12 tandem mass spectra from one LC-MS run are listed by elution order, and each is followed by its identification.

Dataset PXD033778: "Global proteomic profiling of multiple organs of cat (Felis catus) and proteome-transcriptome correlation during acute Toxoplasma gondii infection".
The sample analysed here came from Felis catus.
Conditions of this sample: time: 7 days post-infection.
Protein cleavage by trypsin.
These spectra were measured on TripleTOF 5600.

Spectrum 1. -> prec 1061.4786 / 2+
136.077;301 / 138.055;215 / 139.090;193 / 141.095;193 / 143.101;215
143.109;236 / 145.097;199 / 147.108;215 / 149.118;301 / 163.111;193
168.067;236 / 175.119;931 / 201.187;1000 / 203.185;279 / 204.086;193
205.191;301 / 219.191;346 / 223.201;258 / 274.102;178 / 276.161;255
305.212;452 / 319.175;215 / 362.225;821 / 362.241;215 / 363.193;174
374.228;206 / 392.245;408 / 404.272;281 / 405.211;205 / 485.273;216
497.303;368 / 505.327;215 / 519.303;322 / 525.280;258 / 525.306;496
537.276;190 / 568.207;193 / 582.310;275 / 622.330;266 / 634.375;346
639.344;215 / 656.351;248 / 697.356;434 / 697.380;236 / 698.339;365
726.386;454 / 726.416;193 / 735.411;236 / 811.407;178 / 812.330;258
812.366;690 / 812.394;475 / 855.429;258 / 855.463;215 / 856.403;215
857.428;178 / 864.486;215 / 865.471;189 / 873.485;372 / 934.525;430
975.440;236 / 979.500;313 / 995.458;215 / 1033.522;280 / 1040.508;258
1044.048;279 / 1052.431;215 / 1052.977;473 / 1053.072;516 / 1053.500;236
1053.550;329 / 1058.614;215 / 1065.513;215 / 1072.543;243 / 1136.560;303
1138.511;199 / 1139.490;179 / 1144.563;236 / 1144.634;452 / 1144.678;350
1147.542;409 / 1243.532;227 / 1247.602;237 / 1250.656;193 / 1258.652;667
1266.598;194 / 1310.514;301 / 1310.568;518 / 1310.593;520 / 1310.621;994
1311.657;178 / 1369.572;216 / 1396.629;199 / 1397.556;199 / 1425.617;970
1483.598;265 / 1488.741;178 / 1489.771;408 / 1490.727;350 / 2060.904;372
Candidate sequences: {"(itraq8)-GYGDDYYEESYLSTR": "near certain, 99%"}
Modified residues: an iTRAQ 8-plex tag on the N-terminus; Elemental formula: C87[13C]7H132N21[15N]O34; Calculated monoisotopic mass: 2120.9481 Da; Matched intensity: 28%; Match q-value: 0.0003; Precursor neutral mass: 2120.943 Da
Annotated peaks: y1 +R 175.119, y2 +T 276.161, y3 +S 363.193, y5 +YL 639.344, y6 +S 726.386, y7 +E 855.429, y9 +YE 1147.542, y10 +Y 1310.593, y11 +D 1425.617, b1 +(itraq8)-G 362.241, b2 +Y 525.306, b3 +G 582.310, b4 +D 697.356, b5 +D 812.366, b6 +Y 975.440, b7 +Y 1138.511, b10 +EES 1483.598, y5-NH3 622.330, a2 497.303, prec-NH3²⁺ 1052.977, immonium Y 136.077, cleaved tag 305.212

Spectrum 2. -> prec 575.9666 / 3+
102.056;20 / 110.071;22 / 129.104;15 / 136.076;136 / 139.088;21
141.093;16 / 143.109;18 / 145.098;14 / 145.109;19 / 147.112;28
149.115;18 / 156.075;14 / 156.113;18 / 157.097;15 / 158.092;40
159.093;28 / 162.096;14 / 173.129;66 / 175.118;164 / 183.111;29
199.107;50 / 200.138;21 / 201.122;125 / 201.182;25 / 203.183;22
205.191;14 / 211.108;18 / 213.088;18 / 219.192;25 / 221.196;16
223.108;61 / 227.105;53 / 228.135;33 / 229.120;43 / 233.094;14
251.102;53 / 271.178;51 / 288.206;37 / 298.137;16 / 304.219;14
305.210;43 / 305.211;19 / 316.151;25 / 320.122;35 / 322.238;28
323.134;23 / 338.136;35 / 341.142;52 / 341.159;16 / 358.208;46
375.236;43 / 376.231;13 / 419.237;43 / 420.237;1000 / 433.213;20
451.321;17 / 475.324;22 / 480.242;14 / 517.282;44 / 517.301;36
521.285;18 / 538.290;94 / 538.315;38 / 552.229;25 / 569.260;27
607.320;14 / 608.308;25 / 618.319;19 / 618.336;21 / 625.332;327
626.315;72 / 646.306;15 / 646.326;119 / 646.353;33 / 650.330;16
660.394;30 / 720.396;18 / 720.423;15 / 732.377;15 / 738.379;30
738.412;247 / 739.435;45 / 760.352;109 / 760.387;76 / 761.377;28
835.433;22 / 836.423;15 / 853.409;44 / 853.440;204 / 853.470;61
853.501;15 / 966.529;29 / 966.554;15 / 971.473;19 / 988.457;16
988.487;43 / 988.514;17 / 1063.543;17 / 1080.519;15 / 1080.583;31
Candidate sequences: {"(itraq8)-DPENLDISYSLR": "near certain, 99%"}
Modified residues: an iTRAQ 8-plex tag on the N-terminus; Elemental formula: C68[13C]7H120N19[15N]O26; Calculated monoisotopic mass: 1724.8888 Da; Matched intensity: 71%; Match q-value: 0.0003; Precursor neutral mass: 1724.878 Da
Annotated peaks: y1 +R 175.118, y2 +L 288.206, y3 +S 375.236, y4 +Y 538.290, y5 +S 625.332, y6 +I 738.412, y7 +D 853.440, y8 +L 966.529, y9 +N 1080.583, b1 +(itraq8)-D 420.237, b2 +P 517.301, b3 +E 646.326, b4 +N 760.387, b6 +LD 988.487, y1-NH3 158.092, y2-NH3 271.178, y3-NH3 358.208, y5-H2O 607.320, y5-NH3 608.308, y6-H2O 720.396, y7-H2O 835.433, y7-NH3 836.423, y9-NH3 1063.543, b6-NH3 971.473, a3 618.336, internal-IS-CO 173.129, internal-IS-H2O 183.111, internal-PE-CO 199.107, internal-NL-CO 200.138, internal-IS 201.122, internal-SY-CO 223.108, internal-PE 227.105, internal-NL 228.135, internal-LD 229.120, internal-SY-H2O 233.094, internal-SY 251.102, internal-DIS 316.151, internal-SYS-H2O 320.122, internal-SYS 338.136, internal-PENLD 569.260, immonium E 102.056, immonium Y 136.076, cleaved tag 305.211

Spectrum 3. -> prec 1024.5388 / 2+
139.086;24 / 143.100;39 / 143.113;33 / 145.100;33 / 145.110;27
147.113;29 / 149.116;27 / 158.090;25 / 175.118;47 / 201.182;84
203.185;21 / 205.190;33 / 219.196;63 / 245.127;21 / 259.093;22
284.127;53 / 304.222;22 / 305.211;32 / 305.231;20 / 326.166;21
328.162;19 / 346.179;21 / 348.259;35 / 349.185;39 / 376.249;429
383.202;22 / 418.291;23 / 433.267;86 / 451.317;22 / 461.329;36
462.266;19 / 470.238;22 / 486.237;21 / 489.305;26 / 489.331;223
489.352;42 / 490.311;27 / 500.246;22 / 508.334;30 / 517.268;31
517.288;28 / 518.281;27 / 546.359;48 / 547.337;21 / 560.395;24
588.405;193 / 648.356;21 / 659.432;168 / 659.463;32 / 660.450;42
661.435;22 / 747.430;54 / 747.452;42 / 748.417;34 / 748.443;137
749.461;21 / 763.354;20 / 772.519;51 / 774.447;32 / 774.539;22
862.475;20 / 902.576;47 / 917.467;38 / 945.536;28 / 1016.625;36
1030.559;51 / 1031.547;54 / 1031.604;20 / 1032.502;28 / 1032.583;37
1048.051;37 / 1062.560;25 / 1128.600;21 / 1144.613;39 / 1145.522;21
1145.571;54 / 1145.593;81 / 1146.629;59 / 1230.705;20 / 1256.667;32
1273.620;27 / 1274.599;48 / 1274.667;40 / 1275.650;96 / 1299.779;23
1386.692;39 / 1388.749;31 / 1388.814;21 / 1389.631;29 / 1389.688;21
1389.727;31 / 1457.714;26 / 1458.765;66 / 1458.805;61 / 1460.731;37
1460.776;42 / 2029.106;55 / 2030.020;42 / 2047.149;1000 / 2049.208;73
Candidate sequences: {"(itraq8)-QLLDEVEVATEPTGSR": "very likely, 90%"}
Modified residues: an iTRAQ 8-plex tag on the N-terminus; Elemental formula: C80[13C]7H146N23[15N]O32; Calculated monoisotopic mass: 2047.0740 Da; Matched intensity: 13%; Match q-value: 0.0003; Precursor neutral mass: 2047.063 Da
Annotated peaks: y1 +R 175.118, y5 517.268, y9 917.467, y11 +VE 1145.571, y12 +E 1274.599, y13 +D 1389.631, b1 +(itraq8)-Q 433.267, b2 +L 546.359, b3 +L 659.432, b4 +D 774.447, b8 1230.705, y1-NH3 158.090, y2-NH3 245.127, y5-NH3 500.246, cleaved tag 305.211
Likely interfering peptide: (itraq8)-AIVAIENPADVSVISSR/2 at m/z 1023.08, with y4 462.266, b2 489.331, y7 747.430, b5 772.519, y12 1273.620

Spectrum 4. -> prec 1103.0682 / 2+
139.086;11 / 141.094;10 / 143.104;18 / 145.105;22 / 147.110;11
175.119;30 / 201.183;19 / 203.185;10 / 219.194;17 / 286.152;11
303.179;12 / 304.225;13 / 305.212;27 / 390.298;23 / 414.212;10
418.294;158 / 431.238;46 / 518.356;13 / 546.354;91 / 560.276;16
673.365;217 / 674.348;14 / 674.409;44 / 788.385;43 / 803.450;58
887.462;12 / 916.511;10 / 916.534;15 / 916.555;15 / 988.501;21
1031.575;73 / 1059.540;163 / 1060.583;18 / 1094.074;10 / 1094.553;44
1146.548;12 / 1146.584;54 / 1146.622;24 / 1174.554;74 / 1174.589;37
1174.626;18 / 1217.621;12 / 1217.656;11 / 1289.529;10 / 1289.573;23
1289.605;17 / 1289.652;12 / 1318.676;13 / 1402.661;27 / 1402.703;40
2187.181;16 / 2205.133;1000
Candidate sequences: {"(itraq8)-LQQELDDATVDLEQQR": "near certain, 99%"}
Modified residues: an iTRAQ 8-plex tag on the N-terminus; Elemental formula: C85[13C]7H153N26[15N]O35; Calculated monoisotopic mass: 2204.1228 Da; Matched intensity: 86%; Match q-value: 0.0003; Precursor neutral mass: 2204.122 Da
Annotated peaks: y1 +R 175.119, y2 +Q 303.179, y3 +Q 431.238, y4 +E 560.276, y5 +L 673.365, y6 +D 788.385, y7 +V 887.462, y8 +T 988.501, y9 +A 1059.540, y10 +D 1174.554, y11 +D 1289.605, y12 +L 1402.661, b1 +(itraq8)-L 418.294, b2 +Q 546.354, b3 +Q 674.409, b4 +E 803.450, b5 +L 916.534, b6 +D 1031.575, b7 +D 1146.584, b8 +A 1217.621, b9 +T 1318.676, y2-NH3 286.152, y3-NH3 414.212, a1 390.298, a2 518.356, prec-H2O²⁺ 1094.074, prec-NH3²⁺ 1094.553, prec 2205.133, cleaved tag 305.212

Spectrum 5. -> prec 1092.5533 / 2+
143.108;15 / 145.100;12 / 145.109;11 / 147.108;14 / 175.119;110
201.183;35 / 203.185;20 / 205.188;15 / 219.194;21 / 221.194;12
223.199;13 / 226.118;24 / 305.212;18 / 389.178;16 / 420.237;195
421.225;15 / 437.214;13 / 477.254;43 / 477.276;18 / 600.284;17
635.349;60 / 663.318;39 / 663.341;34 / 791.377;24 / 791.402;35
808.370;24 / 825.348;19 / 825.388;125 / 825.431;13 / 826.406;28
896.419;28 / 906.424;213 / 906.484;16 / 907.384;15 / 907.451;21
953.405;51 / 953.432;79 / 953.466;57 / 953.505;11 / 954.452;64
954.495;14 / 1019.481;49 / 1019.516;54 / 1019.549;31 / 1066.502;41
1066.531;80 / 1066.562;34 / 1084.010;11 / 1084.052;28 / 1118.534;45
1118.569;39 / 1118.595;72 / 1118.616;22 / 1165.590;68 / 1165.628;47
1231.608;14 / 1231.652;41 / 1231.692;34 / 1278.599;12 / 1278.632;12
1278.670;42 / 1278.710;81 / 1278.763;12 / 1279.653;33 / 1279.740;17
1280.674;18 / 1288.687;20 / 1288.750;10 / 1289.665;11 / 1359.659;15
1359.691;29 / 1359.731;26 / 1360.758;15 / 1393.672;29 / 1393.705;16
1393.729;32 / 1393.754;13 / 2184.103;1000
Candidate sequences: {"(itraq8)-DGWQDIVIGAPQYFDR": "near certain, 99%"}
Modified residues: an iTRAQ 8-plex tag on the N-terminus; Elemental formula: C93[13C]7H146N25[15N]O29; Calculated monoisotopic mass: 2183.0954 Da; Matched intensity: 65%; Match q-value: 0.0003; Precursor neutral mass: 2183.092 Da
Annotated peaks: y1 +R 175.119, y3 +FD 437.214, y4 +Y 600.284, y6 +PQ 825.388, y7 +A 896.419, y8 +G 953.432, y9 +I 1066.531, y10 +V 1165.590, y11 +I 1278.670, y12 +D 1393.705, b1 +(itraq8)-D 420.237, b2 +G 477.254, b3 +W 663.341, b4 +Q 791.402, b5 +D 906.424, b6 +I 1019.516, b7 +V 1118.569, b8 +I 1231.652, b9 +G 1288.687, b10 +A 1359.731, y6-NH3 808.370, a3 635.349, prec-NH3²⁺ 1084.052, prec 2184.103, internal-GAP 226.118, internal-PQY 389.178, cleaved tag 305.212

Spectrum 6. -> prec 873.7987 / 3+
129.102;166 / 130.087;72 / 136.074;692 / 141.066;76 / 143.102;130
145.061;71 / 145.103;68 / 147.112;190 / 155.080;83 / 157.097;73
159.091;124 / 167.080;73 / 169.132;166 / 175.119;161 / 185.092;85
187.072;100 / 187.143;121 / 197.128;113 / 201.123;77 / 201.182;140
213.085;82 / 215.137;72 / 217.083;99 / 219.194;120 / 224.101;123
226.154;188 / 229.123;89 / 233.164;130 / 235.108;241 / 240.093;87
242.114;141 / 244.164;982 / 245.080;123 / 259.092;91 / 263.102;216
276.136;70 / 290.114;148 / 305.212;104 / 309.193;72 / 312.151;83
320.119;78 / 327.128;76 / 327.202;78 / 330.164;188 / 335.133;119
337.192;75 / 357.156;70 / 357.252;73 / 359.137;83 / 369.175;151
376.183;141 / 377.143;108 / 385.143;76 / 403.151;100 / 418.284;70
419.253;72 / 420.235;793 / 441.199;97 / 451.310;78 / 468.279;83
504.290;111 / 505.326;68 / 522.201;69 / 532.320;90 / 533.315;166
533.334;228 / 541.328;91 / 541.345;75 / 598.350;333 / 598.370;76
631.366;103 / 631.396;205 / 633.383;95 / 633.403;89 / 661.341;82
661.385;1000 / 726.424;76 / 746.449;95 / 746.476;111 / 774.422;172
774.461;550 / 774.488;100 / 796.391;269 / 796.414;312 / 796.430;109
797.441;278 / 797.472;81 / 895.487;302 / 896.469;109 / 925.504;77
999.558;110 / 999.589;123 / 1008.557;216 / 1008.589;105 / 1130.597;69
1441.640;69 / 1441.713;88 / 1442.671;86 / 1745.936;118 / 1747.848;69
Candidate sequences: {"(itraq8)-NTFEVIPVNSAGSPVGDVPFIR": "very likely, 85%"}
Modified residues: an iTRAQ 8-plex tag on the N-terminus; Elemental formula: C112[13C]7H187N30[15N]O35; Calculated monoisotopic mass: 2618.4011 Da; Matched intensity: 10%; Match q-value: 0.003; Precursor neutral mass: 2618.374 Da
Annotated peaks: y1 +R 175.119, y4 +PFI 532.320, y5 +V 631.396, y9 999.558, b1 +(itraq8)-N 419.253, b4 +TFE 796.414, b5 +V 895.487, b6 +I 1008.557, cleaved tag 305.212

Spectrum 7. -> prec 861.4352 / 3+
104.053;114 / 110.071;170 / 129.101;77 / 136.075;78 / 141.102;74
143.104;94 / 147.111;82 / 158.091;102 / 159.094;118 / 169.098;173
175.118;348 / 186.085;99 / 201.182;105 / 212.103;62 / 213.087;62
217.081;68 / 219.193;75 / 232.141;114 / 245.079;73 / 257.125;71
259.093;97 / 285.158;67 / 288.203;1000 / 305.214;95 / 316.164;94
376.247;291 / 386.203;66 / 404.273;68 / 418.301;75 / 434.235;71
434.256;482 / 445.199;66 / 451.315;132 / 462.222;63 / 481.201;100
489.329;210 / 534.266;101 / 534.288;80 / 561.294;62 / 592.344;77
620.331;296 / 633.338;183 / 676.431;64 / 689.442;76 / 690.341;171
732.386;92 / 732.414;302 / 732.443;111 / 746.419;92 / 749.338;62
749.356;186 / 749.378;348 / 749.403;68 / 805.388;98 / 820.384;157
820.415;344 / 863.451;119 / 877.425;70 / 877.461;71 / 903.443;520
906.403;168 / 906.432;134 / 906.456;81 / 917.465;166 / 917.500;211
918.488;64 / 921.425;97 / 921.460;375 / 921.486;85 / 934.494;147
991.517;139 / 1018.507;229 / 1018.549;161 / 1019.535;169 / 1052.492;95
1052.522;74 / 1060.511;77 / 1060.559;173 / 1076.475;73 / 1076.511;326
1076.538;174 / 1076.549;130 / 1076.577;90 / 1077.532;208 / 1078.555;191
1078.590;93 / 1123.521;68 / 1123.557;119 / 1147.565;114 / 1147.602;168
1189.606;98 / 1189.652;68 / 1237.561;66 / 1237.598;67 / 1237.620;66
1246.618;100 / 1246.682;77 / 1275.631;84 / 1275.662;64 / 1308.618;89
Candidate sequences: {"(itraq8)-AIQDMAGSPAFLGITDEVTEGR": "near certain, 99%"}
Modified residues: an iTRAQ 8-plex tag on the N-terminus; Elemental formula: C104[13C]7H180N29[15N]O38S; Calculated monoisotopic mass: 2581.3001 Da; Matched intensity: 25%; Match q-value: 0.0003; Precursor neutral mass: 2581.284 Da
Annotated peaks: y1 +R 175.118, y2 +G 232.141, y4 +TE 462.222, y5 +V 561.294, y6 +E 690.341, y8 +TD 906.403, y10 +GI 1076.511, y11 +L 1189.606, b1 +(itraq8)-A 376.247, b2 +I 489.329, b4 +QD 732.414, b5 +M 863.451, b6 +A 934.494, b7 +G 991.517, b8 +S 1078.555, b10 +PA 1246.618, y1-NH3 158.091, y4-NH3 445.199, b6-NH3 917.465, b8-H2O 1060.559, internal-PAF 316.164, immonium M 104.053

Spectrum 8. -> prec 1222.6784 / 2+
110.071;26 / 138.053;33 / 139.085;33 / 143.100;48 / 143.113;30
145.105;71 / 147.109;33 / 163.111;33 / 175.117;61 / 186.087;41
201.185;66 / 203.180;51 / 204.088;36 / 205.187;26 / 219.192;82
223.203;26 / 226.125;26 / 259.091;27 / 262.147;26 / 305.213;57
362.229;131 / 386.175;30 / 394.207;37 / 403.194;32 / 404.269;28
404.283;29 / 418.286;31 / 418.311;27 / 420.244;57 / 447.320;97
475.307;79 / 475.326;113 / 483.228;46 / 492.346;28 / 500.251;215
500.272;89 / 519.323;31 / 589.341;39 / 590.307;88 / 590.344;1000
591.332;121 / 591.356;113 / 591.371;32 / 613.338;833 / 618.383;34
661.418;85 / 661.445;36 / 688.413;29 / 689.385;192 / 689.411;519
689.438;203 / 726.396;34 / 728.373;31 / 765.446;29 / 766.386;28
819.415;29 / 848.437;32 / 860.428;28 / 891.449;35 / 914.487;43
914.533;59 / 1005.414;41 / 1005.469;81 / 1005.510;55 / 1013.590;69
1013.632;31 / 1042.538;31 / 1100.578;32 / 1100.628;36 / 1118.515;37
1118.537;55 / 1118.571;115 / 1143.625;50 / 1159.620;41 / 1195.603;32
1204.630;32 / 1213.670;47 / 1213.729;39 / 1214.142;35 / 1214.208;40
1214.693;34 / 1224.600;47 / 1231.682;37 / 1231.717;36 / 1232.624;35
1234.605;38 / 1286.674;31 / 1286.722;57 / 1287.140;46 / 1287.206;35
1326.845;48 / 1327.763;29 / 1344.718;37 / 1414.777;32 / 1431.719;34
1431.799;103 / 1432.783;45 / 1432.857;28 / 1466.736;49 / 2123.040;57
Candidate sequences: {"(itraq8)-GLDVPQVSLIINYDLPNNR": "near certain, 99%"}
Modified residues: an iTRAQ 8-plex tag on the N-terminus; Elemental formula: C102[13C]7H178N29[15N]O33; Calculated monoisotopic mass: 2443.3378 Da; Matched intensity: 51%; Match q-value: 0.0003; Precursor neutral mass: 2443.342 Da
Annotated peaks: y1 +R 175.117, y4 +PNN 500.251, y5 +L 613.338, y6 +D 728.373, y7 +Y 891.449, y8 +N 1005.469, y9 +I 1118.571, y11 +LI 1344.718, b1 +(itraq8)-G 362.229, b2 +L 475.326, b3 +D 590.344, b4 +V 689.411, b6 +PQ 914.533, b7 +V 1013.590, b8 +S 1100.628, b9 +L 1213.729, y3-NH3 386.175, y4-NH3 483.228, a2 447.320, a4 661.418, prec-H2O²⁺ 1213.670, prec-NH3²⁺ 1214.142, cleaved tag 305.213

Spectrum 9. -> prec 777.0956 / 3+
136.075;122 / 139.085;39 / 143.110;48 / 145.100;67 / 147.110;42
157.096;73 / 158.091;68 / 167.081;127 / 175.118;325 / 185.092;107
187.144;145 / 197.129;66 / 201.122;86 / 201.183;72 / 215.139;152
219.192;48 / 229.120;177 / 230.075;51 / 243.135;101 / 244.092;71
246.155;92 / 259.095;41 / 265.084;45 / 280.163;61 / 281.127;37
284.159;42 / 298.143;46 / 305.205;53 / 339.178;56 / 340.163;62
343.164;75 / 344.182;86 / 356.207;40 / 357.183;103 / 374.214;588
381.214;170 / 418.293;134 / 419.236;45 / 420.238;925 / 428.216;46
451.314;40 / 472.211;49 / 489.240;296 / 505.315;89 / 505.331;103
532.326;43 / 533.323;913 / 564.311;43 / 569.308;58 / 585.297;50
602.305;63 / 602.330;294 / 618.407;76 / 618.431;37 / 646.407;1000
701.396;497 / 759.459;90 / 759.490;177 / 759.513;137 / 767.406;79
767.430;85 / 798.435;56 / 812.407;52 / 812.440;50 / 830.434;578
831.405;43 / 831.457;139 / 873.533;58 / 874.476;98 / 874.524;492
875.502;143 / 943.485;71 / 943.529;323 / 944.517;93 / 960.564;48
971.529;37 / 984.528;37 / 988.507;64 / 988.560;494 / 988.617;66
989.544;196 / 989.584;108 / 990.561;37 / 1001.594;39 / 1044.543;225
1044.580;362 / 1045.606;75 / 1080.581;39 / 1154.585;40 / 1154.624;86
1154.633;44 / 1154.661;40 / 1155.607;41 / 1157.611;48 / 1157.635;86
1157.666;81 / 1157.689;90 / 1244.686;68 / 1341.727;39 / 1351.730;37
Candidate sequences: {"(itraq8)-DIILDNPSLTLEVLDQAR": "near certain, 99%"}
Modified residues: an iTRAQ 8-plex tag on the N-terminus; Elemental formula: C95[13C]7H173N26[15N]O34; Calculated monoisotopic mass: 2328.2843 Da; Matched intensity: 68%; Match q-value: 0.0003; Precursor neutral mass: 2328.265 Da
Annotated peaks: y1 +R 175.118, y2 +A 246.155, y3 +Q 374.214, y4 +D 489.240, y5 +L 602.330, y6 +V 701.396, y7 +E 830.434, y8 +L 943.529, y9 +T 1044.580, y10 +L 1157.666, y11 +S 1244.686, y12 +P 1341.727, b1 +(itraq8)-D 420.238, b2 +I 533.323, b3 +I 646.407, b4 +L 759.490, b5 +D 874.524, b6 +N 988.560, y1-NH3 158.091, y3-NH3 357.183, y4-NH3 472.211, y5-NH3 585.297, b6-NH3 971.529, b8-H2O 1154.633, b8-NH3 1155.607, a2 505.331, a3 618.407, a6 960.564, internal-PS-CO 157.096, internal-PS-H2O 167.081, internal-PS 185.092, internal-LT-CO 187.144, internal-LT-H2O 197.129, internal-SL 201.122, internal-LT 215.139, internal-DN 230.075, internal-LE 243.135, internal-DQ 244.092, internal-LDN 343.164, internal-TLE 344.182, internal-LDQA 428.216

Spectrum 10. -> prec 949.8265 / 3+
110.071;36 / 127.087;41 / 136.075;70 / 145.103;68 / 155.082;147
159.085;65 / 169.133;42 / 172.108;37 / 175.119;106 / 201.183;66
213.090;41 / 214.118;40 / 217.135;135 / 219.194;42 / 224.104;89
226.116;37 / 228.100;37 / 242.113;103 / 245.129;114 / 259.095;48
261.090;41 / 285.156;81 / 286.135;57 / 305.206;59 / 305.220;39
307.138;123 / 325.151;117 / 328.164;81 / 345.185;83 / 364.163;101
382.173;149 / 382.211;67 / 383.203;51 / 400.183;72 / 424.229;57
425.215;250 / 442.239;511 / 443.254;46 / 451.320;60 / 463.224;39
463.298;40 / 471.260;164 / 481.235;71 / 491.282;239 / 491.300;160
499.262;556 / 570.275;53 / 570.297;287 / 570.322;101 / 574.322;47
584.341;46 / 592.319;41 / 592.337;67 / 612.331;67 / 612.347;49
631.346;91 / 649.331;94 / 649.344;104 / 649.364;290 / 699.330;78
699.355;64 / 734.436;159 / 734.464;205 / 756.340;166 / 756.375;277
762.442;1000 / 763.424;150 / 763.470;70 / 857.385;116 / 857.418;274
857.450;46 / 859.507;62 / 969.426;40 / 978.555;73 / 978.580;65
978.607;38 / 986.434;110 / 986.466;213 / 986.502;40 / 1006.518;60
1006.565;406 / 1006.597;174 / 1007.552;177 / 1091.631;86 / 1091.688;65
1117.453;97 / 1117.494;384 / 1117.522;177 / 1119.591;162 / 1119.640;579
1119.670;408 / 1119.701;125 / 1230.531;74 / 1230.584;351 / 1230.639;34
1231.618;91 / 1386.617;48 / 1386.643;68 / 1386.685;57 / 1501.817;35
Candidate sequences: {"(itraq8)-WTGLPFLPGSTGVIMETGEAGPP(ox)GR": "near certain, 99%"}
Modified residues: an iTRAQ 8-plex tag on the N-terminus and oxidation on P23; Elemental formula: C121[13C]7H199N32[15N]O38S; Calculated monoisotopic mass: 2846.4580 Da; Matched intensity: 56%; Precursor neutral mass: 2846.458 Da
Annotated peaks: y1 +R 175.119, y3 +P(ox)G 345.185, y4 +P 442.239, y5 +G 499.262, y6 +A 570.297, y7 +E 699.330, y8 +G 756.375, y9 +T 857.418, y10 +E 986.466, y11 +M 1117.494, y12 +I 1230.584, y14 +GV 1386.685, b1 +(itraq8)-W 491.300, b2 +T 592.337, b3 +G 649.364, b4 +L 762.442, b5 +P 859.507, b6 +F 1006.565, b7 +L 1119.640, y3-NH3 328.164, y4-H2O 424.229, y4-NH3 425.215, y10-NH3 969.426, b2-H2O 574.322, b3-H2O 631.346, a1 463.298, internal-PG-CO 127.087, internal-PG 155.082, internal-PF-CO 217.135, internal-PGS-H2O 224.104, internal-PGS 242.113, internal-PF 245.129, internal-ME 261.090, internal-GPP(ox)G 325.151, internal-PGSTG 400.183

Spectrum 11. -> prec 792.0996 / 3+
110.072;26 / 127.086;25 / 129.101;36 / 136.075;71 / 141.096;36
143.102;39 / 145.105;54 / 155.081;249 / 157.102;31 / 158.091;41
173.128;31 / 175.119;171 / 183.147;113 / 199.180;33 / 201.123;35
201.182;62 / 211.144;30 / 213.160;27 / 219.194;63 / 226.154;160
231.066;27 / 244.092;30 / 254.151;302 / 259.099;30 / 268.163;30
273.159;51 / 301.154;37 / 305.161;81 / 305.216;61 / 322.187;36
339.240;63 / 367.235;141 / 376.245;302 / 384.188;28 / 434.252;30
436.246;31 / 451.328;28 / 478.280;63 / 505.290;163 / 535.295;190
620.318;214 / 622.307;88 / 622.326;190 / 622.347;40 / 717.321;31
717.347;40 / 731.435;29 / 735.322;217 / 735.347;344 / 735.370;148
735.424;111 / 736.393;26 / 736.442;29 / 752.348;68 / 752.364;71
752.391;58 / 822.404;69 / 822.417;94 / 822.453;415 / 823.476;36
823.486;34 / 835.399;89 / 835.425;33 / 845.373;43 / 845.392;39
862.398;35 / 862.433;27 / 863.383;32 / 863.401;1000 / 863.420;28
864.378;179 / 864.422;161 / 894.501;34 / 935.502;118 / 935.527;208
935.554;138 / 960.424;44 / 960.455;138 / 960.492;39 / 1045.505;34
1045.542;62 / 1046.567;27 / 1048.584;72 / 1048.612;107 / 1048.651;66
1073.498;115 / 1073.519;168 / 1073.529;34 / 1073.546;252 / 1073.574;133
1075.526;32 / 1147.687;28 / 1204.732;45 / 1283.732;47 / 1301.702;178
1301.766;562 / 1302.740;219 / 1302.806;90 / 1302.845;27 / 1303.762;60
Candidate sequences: {"(itraq8)-AEDDQPLPGVLLSLSGGVFR": "near certain, 99%"}
Modified residues: an iTRAQ 8-plex tag on the N-terminus; Elemental formula: C99[13C]7H172N27[15N]O33; Calculated monoisotopic mass: 2373.2847 Da; Matched intensity: 58%; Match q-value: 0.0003; Precursor neutral mass: 2373.277 Da
Annotated peaks: y1 +R 175.119, y2 +F 322.187, y4 +GV 478.280, y5 +G 535.295, y6 +S 622.326, y7 +L 735.424, y8 +S 822.453, y9 +L 935.527, y10 +L 1048.612, y11 +V 1147.687, y13 +PG 1301.766, y18²⁺ 935.502, b1 +(itraq8)-A 376.245, b2 +E 505.290, b3 +D 620.318, b4 +D 735.347, b5 +Q 863.401, b6 +P 960.455, b7 +L 1073.546, y1-NH3 158.091, y2-NH3 305.161, y13-H2O 1283.732, b4-H2O 717.347, b5-H2O 845.392, a7 1045.542, internal-PG-CO 127.086, internal-PG 155.081, internal-LS-CO 173.128, internal-PL-CO 183.147, internal-LS 201.123, internal-PL 211.144, internal-VL 213.160, internal-DQ 244.092, internal-PGV 254.151, internal-LPG 268.163, internal-LPGV 367.235

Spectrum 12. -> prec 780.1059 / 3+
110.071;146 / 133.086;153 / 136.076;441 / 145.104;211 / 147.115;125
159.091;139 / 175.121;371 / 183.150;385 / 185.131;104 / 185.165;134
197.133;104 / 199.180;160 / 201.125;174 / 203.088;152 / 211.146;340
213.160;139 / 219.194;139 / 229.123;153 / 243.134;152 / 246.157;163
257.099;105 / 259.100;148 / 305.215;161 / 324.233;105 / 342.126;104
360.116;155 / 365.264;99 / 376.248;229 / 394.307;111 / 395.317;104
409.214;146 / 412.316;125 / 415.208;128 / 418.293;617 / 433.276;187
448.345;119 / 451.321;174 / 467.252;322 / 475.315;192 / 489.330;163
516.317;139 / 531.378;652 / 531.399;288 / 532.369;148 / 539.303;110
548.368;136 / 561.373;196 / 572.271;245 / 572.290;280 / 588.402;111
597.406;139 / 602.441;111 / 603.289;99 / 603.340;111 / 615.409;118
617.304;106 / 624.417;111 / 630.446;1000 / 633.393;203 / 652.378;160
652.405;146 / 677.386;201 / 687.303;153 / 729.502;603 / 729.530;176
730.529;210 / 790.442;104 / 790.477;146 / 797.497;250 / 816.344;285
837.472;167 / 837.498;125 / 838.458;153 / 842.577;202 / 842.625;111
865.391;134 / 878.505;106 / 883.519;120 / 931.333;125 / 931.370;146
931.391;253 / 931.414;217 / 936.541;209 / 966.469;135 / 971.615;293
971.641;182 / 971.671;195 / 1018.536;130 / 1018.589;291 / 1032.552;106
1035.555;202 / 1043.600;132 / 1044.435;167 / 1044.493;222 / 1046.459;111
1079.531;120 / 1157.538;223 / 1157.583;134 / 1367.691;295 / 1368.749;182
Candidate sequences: {"(itraq8)-ILVVIEPLLIDEDYYAR": "near certain, 99%"}
Modified residues: an iTRAQ 8-plex tag on the N-terminus; Elemental formula: C103[13C]7H176N23[15N]O31; Calculated monoisotopic mass: 2337.3139 Da; Matched intensity: 27%; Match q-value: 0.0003; Precursor neutral mass: 2337.296 Da
Annotated peaks: y1 +R 175.121, y2 +A 246.157, y3 +Y 409.214, y4 +Y 572.290, y5 +D 687.303, y6 +E 816.344, y7 +D 931.370, y9 +LI 1157.538, y11 +PL 1367.691, b1 +(itraq8)-I 418.293, b2 +L 531.378, b3 +V 630.446, b4 +V 729.530, b6 +IE 971.641, immonium Y 136.076